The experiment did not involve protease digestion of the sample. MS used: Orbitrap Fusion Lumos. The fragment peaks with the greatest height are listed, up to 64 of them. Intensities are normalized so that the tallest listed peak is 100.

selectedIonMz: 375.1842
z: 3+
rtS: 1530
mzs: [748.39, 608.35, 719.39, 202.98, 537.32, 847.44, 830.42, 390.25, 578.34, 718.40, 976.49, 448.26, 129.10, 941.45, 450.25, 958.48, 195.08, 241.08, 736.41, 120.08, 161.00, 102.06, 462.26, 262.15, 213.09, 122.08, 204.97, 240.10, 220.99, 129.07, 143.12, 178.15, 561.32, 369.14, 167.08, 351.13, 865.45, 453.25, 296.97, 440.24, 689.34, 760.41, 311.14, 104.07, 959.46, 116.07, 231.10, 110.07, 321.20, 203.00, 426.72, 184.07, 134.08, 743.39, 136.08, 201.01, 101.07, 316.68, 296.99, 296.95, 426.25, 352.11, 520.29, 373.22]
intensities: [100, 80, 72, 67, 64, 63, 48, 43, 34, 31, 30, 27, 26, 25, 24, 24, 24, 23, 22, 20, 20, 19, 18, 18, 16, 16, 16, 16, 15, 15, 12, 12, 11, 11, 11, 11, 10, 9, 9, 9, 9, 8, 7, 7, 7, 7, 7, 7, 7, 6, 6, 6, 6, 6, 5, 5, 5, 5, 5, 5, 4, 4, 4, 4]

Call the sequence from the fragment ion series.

Taking the precursor at m/z 375.1842 with its charge of 3+, we get a neutral mass of 1122.531 Da.

y ions: C-terminus first, starting mass water plus a proton (19.018):
y2 262.15: +243.13 = a gap that fits D + K, or R + S (order open)
y3 390.25: +128.10 = K
y4 537.32: +147.07 = F
y5 608.35: +71.03 = A
y6 736.41: +128.06 = Q
y7 865.45: +129.04 = E
Taking the last y ion from MH+ leaves 258.09 = maybe E + E

Together the steps give <258.09>EQAFK<243.13>, with each open stretch written as its mass.

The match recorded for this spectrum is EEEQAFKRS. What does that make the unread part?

258.09: EE, 258.085 by calculation
243.13: RS, 243.133 by calculation
Its calculated mass is 1122.531 Da, and the precursor gives 1122.531.

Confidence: 0.99
Peak identities: y2 (262.15) | y3 (390.25) | y4 (537.32) | y5 (608.35) | y6 (736.41) | y7 (865.45) | y3-NH3 (373.22) | y4-NH3 (520.29) | y6-H2O (718.40) | y6-NH3 (719.39) | y7-H2O (847.44) | y8-H2O (976.49) | b2-H2O (241.08) | a1 (102.06) | a2 (231.10) | imm Q (101.07) | imm F (120.08)